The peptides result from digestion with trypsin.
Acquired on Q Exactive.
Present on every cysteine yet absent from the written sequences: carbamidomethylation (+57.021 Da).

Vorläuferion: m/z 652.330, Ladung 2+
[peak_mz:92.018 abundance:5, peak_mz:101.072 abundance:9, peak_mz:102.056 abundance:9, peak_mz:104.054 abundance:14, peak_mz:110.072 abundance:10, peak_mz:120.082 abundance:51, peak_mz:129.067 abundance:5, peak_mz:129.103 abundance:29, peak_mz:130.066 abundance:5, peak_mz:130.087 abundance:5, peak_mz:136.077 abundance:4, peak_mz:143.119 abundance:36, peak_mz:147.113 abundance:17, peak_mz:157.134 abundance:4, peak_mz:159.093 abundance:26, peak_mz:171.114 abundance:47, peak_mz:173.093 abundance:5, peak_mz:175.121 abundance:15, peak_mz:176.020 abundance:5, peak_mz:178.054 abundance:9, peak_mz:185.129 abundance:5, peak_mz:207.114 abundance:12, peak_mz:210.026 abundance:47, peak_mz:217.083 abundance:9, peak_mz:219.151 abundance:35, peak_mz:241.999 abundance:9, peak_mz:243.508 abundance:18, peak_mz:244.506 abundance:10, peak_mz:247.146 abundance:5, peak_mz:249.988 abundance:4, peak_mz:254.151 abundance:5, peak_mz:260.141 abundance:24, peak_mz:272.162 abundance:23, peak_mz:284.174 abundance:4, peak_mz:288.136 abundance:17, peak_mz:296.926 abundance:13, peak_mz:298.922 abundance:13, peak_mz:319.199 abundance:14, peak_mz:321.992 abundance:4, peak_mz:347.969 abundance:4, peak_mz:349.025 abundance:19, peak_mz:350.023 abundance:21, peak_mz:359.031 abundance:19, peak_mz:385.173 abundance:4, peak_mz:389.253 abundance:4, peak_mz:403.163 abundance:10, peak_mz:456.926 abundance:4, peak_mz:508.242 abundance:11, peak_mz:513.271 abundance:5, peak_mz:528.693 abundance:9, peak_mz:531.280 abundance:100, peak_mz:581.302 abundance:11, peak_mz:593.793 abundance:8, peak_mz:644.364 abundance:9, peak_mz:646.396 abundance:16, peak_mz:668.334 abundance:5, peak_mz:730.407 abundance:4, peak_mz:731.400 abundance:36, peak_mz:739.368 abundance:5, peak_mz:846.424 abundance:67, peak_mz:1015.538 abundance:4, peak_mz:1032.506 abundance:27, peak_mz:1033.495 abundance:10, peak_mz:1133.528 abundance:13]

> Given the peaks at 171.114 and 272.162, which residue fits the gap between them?
The spacing of 101.048 matches threonine (T), whose residue mass is 101.048.

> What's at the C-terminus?
Lysine (K).

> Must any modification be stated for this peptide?
None.

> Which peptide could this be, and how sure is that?
VATWDSIPDTAK
Assignment confidence: high

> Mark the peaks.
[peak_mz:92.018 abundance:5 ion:?, peak_mz:101.072 abundance:9 ion:?, peak_mz:102.056 abundance:9 ion:?, peak_mz:104.054 abundance:14 ion:?, peak_mz:110.072 abundance:10 ion:?, peak_mz:120.082 abundance:51 ion:?, peak_mz:129.067 abundance:5 ion:?, peak_mz:129.103 abundance:29 ion:y1-H2O, peak_mz:130.066 abundance:5 ion:?, peak_mz:130.087 abundance:5 ion:y1-NH3, peak_mz:136.077 abundance:4 ion:?, peak_mz:143.119 abundance:36 ion:a2, peak_mz:147.113 abundance:17 ion:y1, peak_mz:157.134 abundance:4 ion:?, peak_mz:159.093 abundance:26 ion:imm(W), peak_mz:171.114 abundance:47 ion:b2, peak_mz:173.093 abundance:5 ion:internal AT, peak_mz:175.121 abundance:15 ion:?, peak_mz:176.020 abundance:5 ion:?, peak_mz:178.054 abundance:9 ion:?, peak_mz:185.129 abundance:5 ion:?, peak_mz:207.114 abundance:12 ion:?, peak_mz:210.026 abundance:47 ion:?, peak_mz:217.083 abundance:9 ion:internal DT, peak_mz:219.151 abundance:35 ion:?, peak_mz:241.999 abundance:9 ion:?, peak_mz:243.508 abundance:18 ion:?, peak_mz:244.506 abundance:10 ion:?, peak_mz:247.146 abundance:5 ion:?, peak_mz:249.988 abundance:4 ion:?, peak_mz:254.151 abundance:5 ion:b3-H2O, peak_mz:260.141 abundance:24 ion:internal TW-CO, peak_mz:272.162 abundance:23 ion:b3, peak_mz:284.174 abundance:4 ion:?, peak_mz:288.136 abundance:17 ion:internal TW, peak_mz:296.926 abundance:13 ion:?, peak_mz:298.922 abundance:13 ion:?, peak_mz:319.199 abundance:14 ion:y3, peak_mz:321.992 abundance:4 ion:?, peak_mz:347.969 abundance:4 ion:?, peak_mz:349.025 abundance:19 ion:?, peak_mz:350.023 abundance:21 ion:?, peak_mz:359.031 abundance:19 ion:?, peak_mz:385.173 abundance:4 ion:internal PDTA, peak_mz:389.253 abundance:4 ion:?, peak_mz:403.163 abundance:10 ion:internal TWD, peak_mz:456.926 abundance:4 ion:?, peak_mz:508.242 abundance:11 ion:y9-NH3++, peak_mz:513.271 abundance:5 ion:y5-H2O, peak_mz:528.693 abundance:9 ion:?, peak_mz:531.280 abundance:100 ion:y5, peak_mz:581.302 abundance:11 ion:?, peak_mz:593.793 abundance:8 ion:y11-H2O++, peak_mz:644.364 abundance:9 ion:y6, peak_mz:646.396 abundance:16 ion:?, peak_mz:668.334 abundance:5 ion:?, peak_mz:730.407 abundance:4 ion:?, peak_mz:731.400 abundance:36 ion:y7, peak_mz:739.368 abundance:5 ion:?, peak_mz:846.424 abundance:67 ion:y8, peak_mz:1015.538 abundance:4 ion:?, peak_mz:1032.506 abundance:27 ion:y9, peak_mz:1033.495 abundance:10 ion:?, peak_mz:1133.528 abundance:13 ion:?]

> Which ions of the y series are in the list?
y1, y3, y5, y6, y7, y8 and y9.

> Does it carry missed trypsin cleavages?
Missed cleavages: none.

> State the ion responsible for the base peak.
The ion y5 accounts for m/z 531.280: the last 5 residues (PDTAK), charge 1+.

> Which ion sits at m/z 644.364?
At m/z 644.364: y6, corresponding to the last 6 residues (IPDTAK), charge 1+.